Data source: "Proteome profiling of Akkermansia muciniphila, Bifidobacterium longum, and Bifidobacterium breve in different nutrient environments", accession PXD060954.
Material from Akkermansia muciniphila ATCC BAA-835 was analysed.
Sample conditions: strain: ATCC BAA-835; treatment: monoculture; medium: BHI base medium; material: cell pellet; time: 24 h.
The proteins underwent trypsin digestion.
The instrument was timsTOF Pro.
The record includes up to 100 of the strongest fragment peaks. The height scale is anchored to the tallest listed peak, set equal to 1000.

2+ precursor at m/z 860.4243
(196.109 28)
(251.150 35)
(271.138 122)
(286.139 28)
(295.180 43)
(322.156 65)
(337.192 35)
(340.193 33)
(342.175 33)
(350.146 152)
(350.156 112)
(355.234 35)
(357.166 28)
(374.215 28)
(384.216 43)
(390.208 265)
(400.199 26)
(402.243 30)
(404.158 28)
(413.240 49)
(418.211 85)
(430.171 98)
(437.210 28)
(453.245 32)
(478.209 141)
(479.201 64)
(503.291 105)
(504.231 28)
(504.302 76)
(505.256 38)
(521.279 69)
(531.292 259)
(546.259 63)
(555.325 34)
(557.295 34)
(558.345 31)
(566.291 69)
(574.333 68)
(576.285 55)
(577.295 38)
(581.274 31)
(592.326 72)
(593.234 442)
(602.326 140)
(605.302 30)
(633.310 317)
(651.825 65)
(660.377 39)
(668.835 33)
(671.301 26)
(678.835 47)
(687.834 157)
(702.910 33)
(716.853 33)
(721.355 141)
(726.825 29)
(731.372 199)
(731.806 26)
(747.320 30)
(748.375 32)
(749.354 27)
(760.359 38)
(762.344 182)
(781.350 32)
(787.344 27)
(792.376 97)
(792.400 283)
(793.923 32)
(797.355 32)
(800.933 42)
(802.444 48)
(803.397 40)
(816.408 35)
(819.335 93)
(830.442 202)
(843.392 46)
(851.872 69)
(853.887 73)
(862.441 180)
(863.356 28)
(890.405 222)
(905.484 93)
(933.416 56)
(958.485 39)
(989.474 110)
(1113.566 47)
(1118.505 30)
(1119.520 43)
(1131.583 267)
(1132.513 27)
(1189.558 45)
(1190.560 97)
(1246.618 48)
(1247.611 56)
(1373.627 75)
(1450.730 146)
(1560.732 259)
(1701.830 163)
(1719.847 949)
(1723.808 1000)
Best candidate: GGGVFIAEVQEGWGTGR
Confidence: very high
Modified residues: none
Elemental formula: C76H114N22O24
Theoretical neutral mass: 1718.8376 Da
Share of listed intensity explained: 28%
Bonds covered: 11 of 16
Protein match: Methyltransferase (Amuc_0475, B2UNU3)
Species: Akkermansia muciniphila
Assignments:
271.138,b4
390.208,y4
400.199,b5-H2O
413.240,IAEV internal
418.211,b5
430.171,EGWG internal
503.291,a6
531.292,b6
574.333,a7
576.285,y5
602.326,b7
633.310,y6
651.825,y12^2+
716.853,y13-NH3^2+
731.372,b8
762.344,y7
802.444,a9
803.397,y15^2+
830.442,b9
890.405,y8
958.485,b10
989.474,y9
1118.505,y10
1189.558,y11